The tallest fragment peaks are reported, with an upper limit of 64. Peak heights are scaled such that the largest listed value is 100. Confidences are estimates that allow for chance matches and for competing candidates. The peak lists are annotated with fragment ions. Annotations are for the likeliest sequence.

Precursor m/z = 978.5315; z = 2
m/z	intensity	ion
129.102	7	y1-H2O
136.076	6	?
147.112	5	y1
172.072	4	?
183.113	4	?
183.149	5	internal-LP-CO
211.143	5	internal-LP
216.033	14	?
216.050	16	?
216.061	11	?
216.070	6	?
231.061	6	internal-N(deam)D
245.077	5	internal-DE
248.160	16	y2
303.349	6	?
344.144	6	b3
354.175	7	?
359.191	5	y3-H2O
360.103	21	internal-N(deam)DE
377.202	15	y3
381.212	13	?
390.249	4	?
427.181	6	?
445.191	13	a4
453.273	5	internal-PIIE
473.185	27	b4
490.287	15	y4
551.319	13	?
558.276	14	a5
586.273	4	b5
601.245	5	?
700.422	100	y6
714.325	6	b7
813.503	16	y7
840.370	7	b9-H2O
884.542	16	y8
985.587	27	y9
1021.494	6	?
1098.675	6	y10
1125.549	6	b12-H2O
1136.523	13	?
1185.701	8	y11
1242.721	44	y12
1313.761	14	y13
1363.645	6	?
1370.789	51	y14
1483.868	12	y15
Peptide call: LN(deam)DELGAGSLTALPIIETK (prob. 0.98)
Modified residues: deamidation on N2 | Molecular formula: C86H146N20O31 | Calculated mass: 1955.0463 Da | Error: +1.1 ppm | Intensity explained: 78% | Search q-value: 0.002 | Protein match: ATP synthase subunit alpha (atpA, B9L7Y5) | Order not shown by the fragments: L1-D3, P14-I15

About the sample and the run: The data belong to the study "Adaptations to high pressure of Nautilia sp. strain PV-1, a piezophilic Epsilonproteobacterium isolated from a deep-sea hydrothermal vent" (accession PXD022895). The origin of the sample is Nautilia sp. PV-1. Experimental condition: strain: PV-1; material: cells; genome: NZ_CP026530. The sample was digested using trypsin. Spectra were acquired on Q Exactive HF.